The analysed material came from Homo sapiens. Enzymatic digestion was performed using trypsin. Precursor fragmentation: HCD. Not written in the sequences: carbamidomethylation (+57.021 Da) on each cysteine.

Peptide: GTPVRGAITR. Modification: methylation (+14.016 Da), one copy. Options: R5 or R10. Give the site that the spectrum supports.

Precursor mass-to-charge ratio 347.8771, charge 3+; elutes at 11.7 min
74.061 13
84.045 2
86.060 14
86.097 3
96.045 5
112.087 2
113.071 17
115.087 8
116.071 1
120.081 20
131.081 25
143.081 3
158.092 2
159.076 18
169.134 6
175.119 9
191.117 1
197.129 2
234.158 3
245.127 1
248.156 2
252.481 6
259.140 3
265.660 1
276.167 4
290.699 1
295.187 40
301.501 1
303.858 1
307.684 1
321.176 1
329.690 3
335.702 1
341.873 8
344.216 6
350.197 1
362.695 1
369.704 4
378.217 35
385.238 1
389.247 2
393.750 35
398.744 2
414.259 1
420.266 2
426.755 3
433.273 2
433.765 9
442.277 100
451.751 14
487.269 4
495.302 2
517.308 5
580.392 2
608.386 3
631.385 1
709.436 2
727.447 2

With the modification on R5 there is a fit to y1 at 175.119, y2 at 276.167 and y5 at 517.308; with it on R10 there is not. GTPVR[Methyl]GAITR, modified at R5.

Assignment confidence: almost certain
Marked peaks: 74.061 -> imm T | 86.097 -> imm L/I | 112.087 -> imm R-NH3 | 131.081 -> a2 | 158.092 -> y1-NH3 | 159.076 -> b2 | 169.134 -> internal-PV-CO | 175.119 -> y1 | 197.129 -> internal-PV | 259.140 -> y2-NH3 | 276.167 -> y2 | 295.187 -> y8³⁺ | 335.702 -> y6-NH3²⁺ | 341.873 -> p-H2O³⁺ | 344.216 -> y6²⁺ | 385.238 -> y7-NH3²⁺ | 389.247 -> y3 | 393.750 -> y7²⁺ | 433.273 -> y8-H2O²⁺ | 433.765 -> y8-NH3²⁺ | 442.277 -> y8²⁺ | 495.302 -> internal-PVR[Methyl]GA | 517.308 -> y5 | 608.386 -> internal-PVR[Methyl]GAI